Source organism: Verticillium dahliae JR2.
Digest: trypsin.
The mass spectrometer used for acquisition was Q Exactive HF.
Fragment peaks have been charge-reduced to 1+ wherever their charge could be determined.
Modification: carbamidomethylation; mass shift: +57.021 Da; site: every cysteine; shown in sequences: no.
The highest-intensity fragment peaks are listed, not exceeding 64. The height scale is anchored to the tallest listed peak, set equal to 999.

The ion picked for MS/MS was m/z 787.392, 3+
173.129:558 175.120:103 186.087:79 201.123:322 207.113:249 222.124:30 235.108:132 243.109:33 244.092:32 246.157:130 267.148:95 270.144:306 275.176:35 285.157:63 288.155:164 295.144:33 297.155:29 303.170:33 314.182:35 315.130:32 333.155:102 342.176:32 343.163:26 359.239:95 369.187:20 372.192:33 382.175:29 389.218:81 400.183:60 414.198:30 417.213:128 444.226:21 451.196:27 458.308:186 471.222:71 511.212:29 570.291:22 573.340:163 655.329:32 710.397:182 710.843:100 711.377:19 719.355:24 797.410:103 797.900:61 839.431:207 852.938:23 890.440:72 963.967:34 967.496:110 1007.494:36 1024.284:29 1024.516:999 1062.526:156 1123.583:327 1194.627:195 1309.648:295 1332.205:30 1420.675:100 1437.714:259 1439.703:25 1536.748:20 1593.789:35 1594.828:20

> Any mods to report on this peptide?
No modification to report.

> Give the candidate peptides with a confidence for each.
SLSFFGQGVQDAVGQEHDVIAR
Assignment confidence: 99%

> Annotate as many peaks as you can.
| m/z | ion |
|---|---|
| 173.129 | a2 |
| 175.120 | y1 |
| 186.087 | int GQ |
| 201.123 | b2 |
| 207.113 | int SF-CO |
| 235.108 | int SF |
| 243.109 | int GQG |
| 244.092 | int QD |
| 246.157 | y2 |
| 267.148 | int FF-CO |
| 270.144 | b3-H2O |
| 285.157 | int QGV |
| 288.155 | b3 |
| 295.144 | int FF |
| 315.130 | int QDA |
| 333.155 | int FGQ |
| 342.176 | int GQGV |
| 343.163 | int VQD |
| 359.239 | y3 |
| 382.175 | int SFF |
| 400.183 | int GVQD |
| 414.198 | int VQDA |
| 417.213 | b4-H2O |
| 458.308 | y4 |
| 573.340 | y5 |
| 655.329 | y12(2+) |
| 710.397 | y6 |
| 710.843 | y13-NH3(2+) |
| 719.355 | y13(2+) |
| 797.410 | y15(2+) |
| 839.431 | y7 |
| 967.496 | y8 |
| 1007.494 | y9-NH3 |
| 1024.516 | y9 |
| 1123.583 | y10 |
| 1194.627 | y11 |
| 1309.648 | y12 |
| 1420.675 | y13-NH3 |
| 1437.714 | y13 |
| 1536.748 | y14 |
| 1593.789 | y15 |

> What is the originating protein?
NAD-dependent epimerase/dehydratase domain-containing protein (BJF96_g2904, A0AA44WN35), residues 180 to 201; number of other genes with the same peptide: 1.